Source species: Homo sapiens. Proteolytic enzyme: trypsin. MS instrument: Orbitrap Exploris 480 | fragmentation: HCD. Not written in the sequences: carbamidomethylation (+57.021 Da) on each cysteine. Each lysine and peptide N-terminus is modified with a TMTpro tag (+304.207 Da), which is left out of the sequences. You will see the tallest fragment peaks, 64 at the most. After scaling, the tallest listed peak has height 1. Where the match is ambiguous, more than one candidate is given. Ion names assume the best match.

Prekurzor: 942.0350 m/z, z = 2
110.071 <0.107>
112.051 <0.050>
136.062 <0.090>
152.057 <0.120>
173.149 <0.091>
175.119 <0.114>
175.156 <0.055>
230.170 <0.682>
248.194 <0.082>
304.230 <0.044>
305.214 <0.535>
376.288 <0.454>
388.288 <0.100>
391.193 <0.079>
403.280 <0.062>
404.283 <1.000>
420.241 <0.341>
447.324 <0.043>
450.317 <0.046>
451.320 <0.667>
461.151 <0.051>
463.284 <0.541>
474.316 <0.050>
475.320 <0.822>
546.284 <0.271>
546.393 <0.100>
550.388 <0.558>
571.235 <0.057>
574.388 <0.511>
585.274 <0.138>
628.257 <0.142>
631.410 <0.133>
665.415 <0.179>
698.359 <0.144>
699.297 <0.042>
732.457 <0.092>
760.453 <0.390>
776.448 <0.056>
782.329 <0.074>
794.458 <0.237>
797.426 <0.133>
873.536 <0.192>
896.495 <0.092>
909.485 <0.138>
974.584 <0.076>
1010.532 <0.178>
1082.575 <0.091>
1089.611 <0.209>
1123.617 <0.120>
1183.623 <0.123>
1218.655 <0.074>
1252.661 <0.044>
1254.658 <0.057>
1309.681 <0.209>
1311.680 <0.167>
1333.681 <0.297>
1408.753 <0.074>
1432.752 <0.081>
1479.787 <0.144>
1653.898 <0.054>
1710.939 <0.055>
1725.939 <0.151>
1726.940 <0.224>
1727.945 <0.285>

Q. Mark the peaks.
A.
451.32,y1
550.39,y2
665.42,y3
794.46,y4
909.49,y5
1010.53,y6
1123.62,y7
1252.66,y8
1309.68,y9
1408.75,y10
1479.79,y11
404.28,b1
475.32,b2
574.39,b3
631.41,b4
760.45,b5
873.54,b6
974.58,b7
1089.61,b8
1218.66,b9
1333.68,b10
1432.75,b11
776.45,y4-H2O
376.29,a1
447.32,a2
546.39,a3
732.46,a5
461.15,int(TDED)
305.21,intact tag

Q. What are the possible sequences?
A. VAVGELTDEDVK 0.99

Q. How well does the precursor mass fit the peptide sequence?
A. Calculated m/z 942.0345 implies an error of +0.5 ppm.

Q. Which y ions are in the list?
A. y1, y2, y3, y4, y5, y6, y7, y8, y9, y10 and y11.